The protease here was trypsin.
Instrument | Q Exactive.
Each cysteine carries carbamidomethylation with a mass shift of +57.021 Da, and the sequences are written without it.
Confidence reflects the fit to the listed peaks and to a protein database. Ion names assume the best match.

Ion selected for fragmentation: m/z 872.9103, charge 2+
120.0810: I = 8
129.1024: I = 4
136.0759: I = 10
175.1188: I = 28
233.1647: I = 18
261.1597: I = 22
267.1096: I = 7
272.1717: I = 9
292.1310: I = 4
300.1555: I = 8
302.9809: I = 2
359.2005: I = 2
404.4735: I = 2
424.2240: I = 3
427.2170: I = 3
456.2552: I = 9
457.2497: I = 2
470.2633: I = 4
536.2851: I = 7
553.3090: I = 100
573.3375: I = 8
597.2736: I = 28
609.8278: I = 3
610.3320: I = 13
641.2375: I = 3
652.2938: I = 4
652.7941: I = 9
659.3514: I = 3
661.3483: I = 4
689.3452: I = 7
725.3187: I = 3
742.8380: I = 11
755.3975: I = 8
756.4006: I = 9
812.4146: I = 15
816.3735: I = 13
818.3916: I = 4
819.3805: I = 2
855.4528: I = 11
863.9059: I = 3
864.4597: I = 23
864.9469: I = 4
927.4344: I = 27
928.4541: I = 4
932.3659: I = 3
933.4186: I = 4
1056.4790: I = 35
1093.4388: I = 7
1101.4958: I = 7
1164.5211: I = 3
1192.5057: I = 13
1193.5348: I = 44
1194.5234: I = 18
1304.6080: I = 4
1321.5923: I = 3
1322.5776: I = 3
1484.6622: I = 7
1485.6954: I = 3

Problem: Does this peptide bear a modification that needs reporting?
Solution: No, none.

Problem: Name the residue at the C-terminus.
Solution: The residue is arginine (R).

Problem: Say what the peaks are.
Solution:
| m/z | ion |
|---|---|
| 175.12 | y1 +R |
| 272.17 | y2 +P |
| 359.20 | y3 +S |
| 456.26 | y4 +P |
| 553.31 | y5 +P |
| 812.41 | y7 +CV |
| 927.43 | y8 +D |
| 1056.48 | y9 +E |
| 1193.53 | y10 +H |
| 597.27 | y10²⁺ |
| 1321.59 | y11 +Q |
| 1484.66 | y12 +Y |
| 742.84 | y12²⁺ |
| 816.37 | y13²⁺ +F |
| 261.16 | b2 +IF |
| 424.22 | b3 +Y |
| 689.35 | b5 +QH |
| 818.39 | b6 +E |
| 933.42 | b7 +D |
| 1093.44 | b8 +C |
| 1192.51 | b9 +V |
| 536.29 | y5-NH3 |
| 652.29 | y11-H2O²⁺ |
| 652.79 | y11-NH3²⁺ |
| 233.16 | a2 |
| 661.35 | a5 |
| 1164.52 | a9 |
| 863.91 | precursor-H2O²⁺ |
| 267.11 | internal-HE |
| 292.13 | internal-YQ |
| 120.08 | imm F |
| 136.08 | imm Y |

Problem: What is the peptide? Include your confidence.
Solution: IFYQHEDCVPPSPR
Conf.: almost certain

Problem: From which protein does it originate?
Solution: Uncharacterized protein (FRAAL2211, Q0RNM6), residues 144 to 157.

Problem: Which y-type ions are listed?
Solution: y1, y2, y3, y4, y5, y7, y8, y9, y10, y11, y12 and y13.